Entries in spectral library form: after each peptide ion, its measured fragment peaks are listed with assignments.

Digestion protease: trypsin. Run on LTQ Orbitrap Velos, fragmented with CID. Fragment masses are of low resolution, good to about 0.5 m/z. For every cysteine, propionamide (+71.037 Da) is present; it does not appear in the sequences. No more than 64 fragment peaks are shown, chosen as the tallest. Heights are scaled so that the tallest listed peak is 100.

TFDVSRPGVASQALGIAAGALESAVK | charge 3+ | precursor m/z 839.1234
404.2 8 y4
533.3 6 y5
646.4 8 y6
659.0 9 b13^2
698.4 5
699.5 4
706.5 9 b14-H2O^2 or b6
715.5 15 b14^2
717.3 14 y7
718.3 4 y7 isotope
734.8 3
735.5 3
743.9 12 b15^2 or y16^2
744.5 6
774.4 46 y8
775.5 11
777.4 3
779.7 6
786.5 3
791.4 6
792.2 4
800.6 37 b16^2
815.2 4
822.2 3
824.1 3
827.2 17 b17-H2O^2
845.5 3 y9
857.8 3
862.6 15 b18-H2O^2
863.5 3
871.6 56 b18^2
872.5 5
891.2 7
894.5 3
900.1 22 b19^2
905.7 4 y20^2
916.5 22 y10
917.5 6 y10 isotope
926.7 3
935.6 27 b20^2
947.5 3
960.6 4
979.7 5
983.2 4
992.3 24 b21^2
994.1 4
1027.2 3 y22^2
1029.5 6
1030.7 4
1048.0 7
1056.5 23 b22^2
1057.1 22
1086.6 13 y12
1087.6 5 y12 isotope
1091.1 4
1100.3 25 b23^2
1101.2 3
1127.0 6
1134.3 3 y24^2
1135.8 15 b24^2
1137.8 4
1176.4 11 b25-H2O^2
1185.4 100 b25^2
1186.1 10
Estimated confidence: 99%